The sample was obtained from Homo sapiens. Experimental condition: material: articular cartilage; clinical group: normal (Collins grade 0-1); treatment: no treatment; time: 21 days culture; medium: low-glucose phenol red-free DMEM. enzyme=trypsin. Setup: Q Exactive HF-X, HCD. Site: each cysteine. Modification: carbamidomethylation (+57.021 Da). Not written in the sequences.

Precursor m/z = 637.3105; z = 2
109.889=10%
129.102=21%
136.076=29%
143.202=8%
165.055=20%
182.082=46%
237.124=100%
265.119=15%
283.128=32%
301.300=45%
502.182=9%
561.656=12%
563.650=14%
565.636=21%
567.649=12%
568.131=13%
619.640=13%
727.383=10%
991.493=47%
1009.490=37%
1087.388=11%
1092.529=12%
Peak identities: 182.082 y1+ +Y, 283.128 y2+ +T, 1009.490 y9+, 265.119 b2+ +TY, 991.493 b9+, 1092.529 b10+ +T, 237.124 a2+, 136.076 immonium Y
Hits:
1. TYGVRPSTETY: 0.75
Observed mass: 1272.606 Da